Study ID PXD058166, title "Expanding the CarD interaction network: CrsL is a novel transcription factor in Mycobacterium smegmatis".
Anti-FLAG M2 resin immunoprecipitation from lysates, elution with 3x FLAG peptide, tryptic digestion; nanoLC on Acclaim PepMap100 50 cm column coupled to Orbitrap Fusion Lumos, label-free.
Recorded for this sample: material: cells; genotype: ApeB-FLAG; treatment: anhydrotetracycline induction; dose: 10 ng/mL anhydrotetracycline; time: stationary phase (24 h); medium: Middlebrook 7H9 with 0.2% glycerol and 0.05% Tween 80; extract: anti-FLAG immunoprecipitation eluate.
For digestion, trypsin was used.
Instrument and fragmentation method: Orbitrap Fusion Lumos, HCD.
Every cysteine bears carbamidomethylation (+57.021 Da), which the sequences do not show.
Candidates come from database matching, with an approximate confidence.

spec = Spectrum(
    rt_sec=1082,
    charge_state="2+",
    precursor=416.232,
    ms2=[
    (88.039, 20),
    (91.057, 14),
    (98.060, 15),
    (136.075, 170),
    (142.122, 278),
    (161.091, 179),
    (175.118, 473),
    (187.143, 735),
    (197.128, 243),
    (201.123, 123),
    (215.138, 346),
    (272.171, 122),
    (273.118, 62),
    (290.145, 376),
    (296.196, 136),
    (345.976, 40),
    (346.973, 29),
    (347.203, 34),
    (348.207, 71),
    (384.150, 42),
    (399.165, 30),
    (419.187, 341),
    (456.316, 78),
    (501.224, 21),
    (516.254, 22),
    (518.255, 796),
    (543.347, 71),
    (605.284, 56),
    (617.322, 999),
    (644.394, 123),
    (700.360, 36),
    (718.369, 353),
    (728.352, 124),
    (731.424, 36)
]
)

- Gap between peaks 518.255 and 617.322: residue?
  The match is valine (V): gap 99.067, residue mass 99.068.

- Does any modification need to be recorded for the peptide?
  No reportable modification.

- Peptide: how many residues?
  Peptide length = 7 residues.

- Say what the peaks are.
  [(175.118, "y1 +R"), (290.145, "y2 +D"), (419.187, "y3 +E"), (518.255, "y4 +V"), (617.322, "y5 +V"), (718.369, "y6 +T"), (215.138, "b2 +LT"), (273.118, "y2-NH3"), (501.224, "y4-NH3"), (700.360, "y6-H2O"), (197.128, "b2-H2O"), (296.196, "b3-H2O"), (187.143, "a2"), (201.123, "internal TV"), (88.039, "Imm-D")]

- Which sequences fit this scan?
  1) LTVVEDR (prob. 0.99)